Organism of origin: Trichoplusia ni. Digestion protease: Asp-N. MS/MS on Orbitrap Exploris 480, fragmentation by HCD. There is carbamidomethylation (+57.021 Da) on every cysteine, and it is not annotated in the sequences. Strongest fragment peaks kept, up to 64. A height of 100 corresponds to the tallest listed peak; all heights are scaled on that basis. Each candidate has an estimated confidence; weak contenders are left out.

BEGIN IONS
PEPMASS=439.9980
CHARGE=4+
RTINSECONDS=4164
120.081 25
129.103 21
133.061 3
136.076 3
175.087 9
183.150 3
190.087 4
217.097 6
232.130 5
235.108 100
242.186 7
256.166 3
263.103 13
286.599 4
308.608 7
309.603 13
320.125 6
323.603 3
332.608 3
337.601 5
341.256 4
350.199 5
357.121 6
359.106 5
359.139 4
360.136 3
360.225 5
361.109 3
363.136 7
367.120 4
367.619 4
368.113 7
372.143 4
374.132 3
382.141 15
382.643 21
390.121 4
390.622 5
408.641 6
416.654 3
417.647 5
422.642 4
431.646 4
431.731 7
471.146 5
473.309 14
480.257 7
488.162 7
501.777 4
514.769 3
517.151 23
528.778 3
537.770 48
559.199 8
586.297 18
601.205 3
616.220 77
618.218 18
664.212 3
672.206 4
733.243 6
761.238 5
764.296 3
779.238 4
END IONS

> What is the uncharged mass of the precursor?
1755.963 Da [(m/z − 1.00728) × 4].

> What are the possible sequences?
* DGRTIRYPDPLIKVN (secure)

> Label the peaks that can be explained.
y1+ at 133.061; immonium Y at 136.076; y2+ at 232.130; b6++ at 350.199; y3+ at 360.225; b7++ at 431.731; y4+ at 473.309; b8++ at 480.257; b9++ at 537.770; b10++ at 586.297

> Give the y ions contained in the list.
y1, y2, y3 and y4.

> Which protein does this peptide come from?
40S ribosomal protein S4 (LOC113495374, A0A7E5VNH5), residues 143 to 157.

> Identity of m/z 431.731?
m/z 431.731 is labelled b7++, which refers to the first 7 residues (DGRTIRY), charge 2+.